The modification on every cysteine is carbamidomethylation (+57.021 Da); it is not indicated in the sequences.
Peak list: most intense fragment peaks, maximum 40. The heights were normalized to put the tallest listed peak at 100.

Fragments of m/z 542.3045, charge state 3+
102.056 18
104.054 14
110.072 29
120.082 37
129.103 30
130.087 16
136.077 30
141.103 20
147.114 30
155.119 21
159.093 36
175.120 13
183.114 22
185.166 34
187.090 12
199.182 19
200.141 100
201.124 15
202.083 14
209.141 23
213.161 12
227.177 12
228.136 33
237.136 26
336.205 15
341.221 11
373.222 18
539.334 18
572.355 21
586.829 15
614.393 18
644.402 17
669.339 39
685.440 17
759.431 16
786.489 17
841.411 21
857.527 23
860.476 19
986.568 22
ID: LVSNIYEVAPGVLTK + a sodium ion in place of a proton (+21.982 Da) (site open) (0.40)
Observed mass: 1623.892 Da
Matched peaks: [(129.10, "y1-H2O"), (130.09, "y1-NH3"), (136.08, "immonium Y"), (147.11, "y1"), (185.17, "a2"), (213.16, "b2"), (614.39, "y6"), (841.41, "b7")]

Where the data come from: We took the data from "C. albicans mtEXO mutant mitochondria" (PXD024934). Organism(s): Candida albicans. Recorded for this sample: material: isolated mitochondria; extract: FASP trypsin digest. Proteins were digested with trypsin. Recorded with HCD fragmentation (instrument: LTQ Orbitrap Elite).